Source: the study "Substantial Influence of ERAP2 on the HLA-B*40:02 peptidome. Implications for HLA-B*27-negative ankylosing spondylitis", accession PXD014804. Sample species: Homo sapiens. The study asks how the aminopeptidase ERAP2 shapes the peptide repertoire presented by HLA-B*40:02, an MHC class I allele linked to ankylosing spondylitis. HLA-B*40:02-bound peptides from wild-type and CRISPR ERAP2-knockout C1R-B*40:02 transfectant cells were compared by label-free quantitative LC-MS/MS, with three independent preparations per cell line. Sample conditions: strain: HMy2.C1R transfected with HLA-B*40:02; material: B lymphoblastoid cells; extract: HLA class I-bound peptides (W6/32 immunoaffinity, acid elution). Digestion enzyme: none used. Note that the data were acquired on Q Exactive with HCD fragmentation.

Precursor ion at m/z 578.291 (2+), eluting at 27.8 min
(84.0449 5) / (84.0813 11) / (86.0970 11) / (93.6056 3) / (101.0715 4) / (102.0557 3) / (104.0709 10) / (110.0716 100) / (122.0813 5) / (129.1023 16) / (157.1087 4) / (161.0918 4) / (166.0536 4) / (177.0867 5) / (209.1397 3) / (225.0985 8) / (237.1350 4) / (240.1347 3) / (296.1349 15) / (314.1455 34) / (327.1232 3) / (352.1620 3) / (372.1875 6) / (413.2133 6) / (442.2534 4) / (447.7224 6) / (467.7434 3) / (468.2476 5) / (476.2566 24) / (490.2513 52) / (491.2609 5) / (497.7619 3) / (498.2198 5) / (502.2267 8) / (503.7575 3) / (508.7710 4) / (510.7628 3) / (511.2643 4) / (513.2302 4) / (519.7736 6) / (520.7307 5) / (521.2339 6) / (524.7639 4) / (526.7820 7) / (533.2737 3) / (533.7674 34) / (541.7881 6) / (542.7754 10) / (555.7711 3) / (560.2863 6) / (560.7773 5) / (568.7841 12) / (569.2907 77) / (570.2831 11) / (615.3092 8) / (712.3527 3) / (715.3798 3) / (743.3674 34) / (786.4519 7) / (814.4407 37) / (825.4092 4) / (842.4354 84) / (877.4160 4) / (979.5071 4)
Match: RESELQVHSA (confidence 99%)
Mods: none | Intensity explained: 70% | Bonds covered: 6 of 9 | Protein match: Centrosomal protein of 85 kDa (CEP85, Q6P2H3) | Residues: 359-368
Fragment matches: {"immonium E-H2O": 84.0449, "immonium L/I": 86.0970, "immonium Q": 101.0715, "immonium E": 102.0557, "immonium H": 110.0716, "y2": 177.0867, "int(VH-CO)": 209.1397, "int(HS)": 225.0985, "int(VH)": 237.1350, "y3-H2O": 296.1349, "y3": 314.1455, "b6++": 372.1875, "y4": 413.2133, "b8++": 490.2513, "b4": 502.2267, "b9-H2O++": 524.7639, "b9++": 533.7674, "precursor-H2O++": 569.2907, "b5": 615.3092, "b6": 743.3674, "a7": 814.4407, "b7-NH3": 825.4092, "b7": 842.4354}